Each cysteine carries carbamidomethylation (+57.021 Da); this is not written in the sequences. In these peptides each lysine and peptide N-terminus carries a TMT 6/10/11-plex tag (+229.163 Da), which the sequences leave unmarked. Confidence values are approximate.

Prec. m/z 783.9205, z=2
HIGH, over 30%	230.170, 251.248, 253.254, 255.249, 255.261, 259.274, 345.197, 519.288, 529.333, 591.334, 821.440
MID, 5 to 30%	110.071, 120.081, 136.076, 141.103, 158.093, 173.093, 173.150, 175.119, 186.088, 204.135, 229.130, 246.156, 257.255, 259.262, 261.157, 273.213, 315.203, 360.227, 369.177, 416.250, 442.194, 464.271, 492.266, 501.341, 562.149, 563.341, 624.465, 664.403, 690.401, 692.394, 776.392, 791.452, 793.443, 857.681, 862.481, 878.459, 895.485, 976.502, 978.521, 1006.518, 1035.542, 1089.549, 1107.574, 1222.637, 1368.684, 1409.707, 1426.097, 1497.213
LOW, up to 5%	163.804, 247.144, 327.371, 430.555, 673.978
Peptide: DFVVTAADTATAR
Confidence: 0.99
Chemical formula: C65[13C]4H112N17[15N]O23
Precursor error: +0.8 ppm
Share of listed intensity explained: 30%
Bond coverage: 9 of 12
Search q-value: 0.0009
Protein match: Proteasome subunit beta (MGAL_10B071292, A0A8B6CKU0)
Taxon: Mytilus galloprovincialis
Observed mass: 1565.826 Da
Order not shown by the fragments: A7-D8, T9-T11
Ion assignments: Imm-F = 120.081; y1-NH3 = 158.093; y1 = 175.119; y2-NH3 = 229.130; intact tag = 230.170; y2 = 246.156; b1 = 345.197; a2 = 464.271; b2 = 492.266; y5 = 519.288; a3 = 563.341; b3 = 591.334; b4 = 690.401; y8 = 776.392; b5 = 791.452; b6 = 862.481; y10 = 976.502; y12 = 1222.637

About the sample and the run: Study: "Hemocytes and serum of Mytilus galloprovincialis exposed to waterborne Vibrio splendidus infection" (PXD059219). Derived from Mytilus galloprovincialis. The sample: run type: fraction series; material: hemocytes; tmt mix: 5 control and 5 Vibrio splendidus infected pools; fraction: high pH fraction 4. Cleaved with trypsin. Measurements were performed with LTQ Orbitrap Elite as the instrument.